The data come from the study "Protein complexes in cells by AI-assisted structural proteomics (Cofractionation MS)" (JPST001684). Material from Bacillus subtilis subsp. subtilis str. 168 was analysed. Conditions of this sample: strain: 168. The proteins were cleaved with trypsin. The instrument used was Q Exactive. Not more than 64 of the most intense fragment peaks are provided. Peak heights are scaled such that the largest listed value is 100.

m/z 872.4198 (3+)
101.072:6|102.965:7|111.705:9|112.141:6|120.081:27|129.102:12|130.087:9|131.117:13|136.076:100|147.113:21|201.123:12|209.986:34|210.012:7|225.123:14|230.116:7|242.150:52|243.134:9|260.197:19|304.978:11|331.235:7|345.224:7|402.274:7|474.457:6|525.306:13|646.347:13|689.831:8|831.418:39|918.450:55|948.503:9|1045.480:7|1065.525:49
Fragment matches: {"y1": 147.113, "y2": 260.197, "y3": 331.235, "y4": 402.274, "y6": 646.347, "y8": 831.418, "y9": 918.450, "y10": 1065.525, "b2": 242.150, "b9": 1045.480, "y1-H2O": 129.102, "y1-NH3": 130.087, "b2-NH3": 225.123, "internal TQ": 230.116, "internal LE": 243.134, "imm. Q": 101.072, "imm. F": 120.081, "imm. Y": 136.076}
Hits:
* LQMQGMNLELYTQFSGQDEAALK, 90%
Modifications: none
Theoretical neutral mass: 2614.2407 Da
Mass error: -1.2 ppm
Intensity explained: 76%
Cleavages seen: 10 of 22